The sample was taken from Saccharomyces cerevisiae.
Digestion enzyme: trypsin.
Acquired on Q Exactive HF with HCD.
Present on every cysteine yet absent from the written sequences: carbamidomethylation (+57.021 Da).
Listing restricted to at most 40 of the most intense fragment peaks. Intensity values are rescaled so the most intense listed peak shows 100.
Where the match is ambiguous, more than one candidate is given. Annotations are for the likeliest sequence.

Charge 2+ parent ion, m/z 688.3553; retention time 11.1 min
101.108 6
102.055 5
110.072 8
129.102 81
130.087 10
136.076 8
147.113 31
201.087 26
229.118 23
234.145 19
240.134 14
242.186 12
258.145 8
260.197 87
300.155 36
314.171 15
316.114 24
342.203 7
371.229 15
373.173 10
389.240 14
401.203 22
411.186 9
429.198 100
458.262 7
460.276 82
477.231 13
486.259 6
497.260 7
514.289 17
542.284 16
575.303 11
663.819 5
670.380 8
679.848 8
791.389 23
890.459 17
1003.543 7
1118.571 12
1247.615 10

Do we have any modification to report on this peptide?
No modifications to list.

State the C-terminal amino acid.
Lysine, i.e. K.

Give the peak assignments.
147.11: y_1
234.15: y_2
477.23: y_4
791.39: y_7
890.46: y_8
1003.54: y_9
1118.57: y_10
1247.62: y_11
258.15: b_2
373.17: b_3
486.26: b_4
129.10: y_1-H2O
130.09: y_1-NH3
240.13: b_2-H2O
101.11: a_1
458.26: a_4
679.85: precursor-NH3(2+)
102.06: imm E

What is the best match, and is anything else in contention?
{"KEDIVSNINESK": "secure"}

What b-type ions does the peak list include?
b2, b3 and b4.

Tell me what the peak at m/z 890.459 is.
m/z 890.459: y_8, the last 8 residues (VSNINESK), charge 1+.

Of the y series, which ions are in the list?
y1, y2, y4, y7, y8, y9, y10 and y11.

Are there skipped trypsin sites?
The enzyme failed to cut after K1, giving a count of 1.